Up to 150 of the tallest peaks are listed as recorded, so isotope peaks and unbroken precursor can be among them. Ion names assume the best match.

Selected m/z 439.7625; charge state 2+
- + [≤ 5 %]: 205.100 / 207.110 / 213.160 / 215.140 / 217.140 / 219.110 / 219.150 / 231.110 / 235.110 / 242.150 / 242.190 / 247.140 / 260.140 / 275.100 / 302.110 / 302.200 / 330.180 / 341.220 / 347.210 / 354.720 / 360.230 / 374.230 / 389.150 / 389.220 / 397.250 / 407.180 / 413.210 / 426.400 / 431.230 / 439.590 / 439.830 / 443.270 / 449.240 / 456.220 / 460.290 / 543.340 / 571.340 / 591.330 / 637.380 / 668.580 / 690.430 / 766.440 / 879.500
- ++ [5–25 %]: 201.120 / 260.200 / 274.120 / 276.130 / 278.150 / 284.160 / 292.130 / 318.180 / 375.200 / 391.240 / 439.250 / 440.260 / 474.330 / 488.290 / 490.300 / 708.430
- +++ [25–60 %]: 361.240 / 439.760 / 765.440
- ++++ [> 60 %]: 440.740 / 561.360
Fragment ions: 278.150 (y2 +MK), 391.240 (y3 +L), 490.300 (y4 +V), 637.380 (y5 +F), 765.440 (y7 +GA), 242.150 (b3 +IGA), 389.220 (b4 +F), 488.290 (b5 +V), 766.440 (y7 13C)
Rank 1: IGAFVLMK, probability 95%
PTMs: none
Theoretical neutral mass: 877.5095 Da
Error: +1.0 ppm
Bonds covered: 5 of 7
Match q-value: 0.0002
Source protein: Stress-70 protein, mitochondrial (Hspa9, P48721)
Position in protein: 166-173
Precursor neutral mass: 877.510 Da
Cleavage: one end was not made by the enzyme

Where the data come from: The analysed material came from Rattus norvegicus. The study compares the hepatotoxicity of 3-n-butylphthalide and its major metabolites in primary human and rat hepatocytes, and maps covalent protein adducts formed by the reactive metabolite 3-OH-NBP. It also tests whether glutathione or N-acetylcysteine reduces these adducts. The single deposited run appears to be a control sample from rat hepatocytes. Protease used: trypsin. The instrument used was Q Exactive HF-X.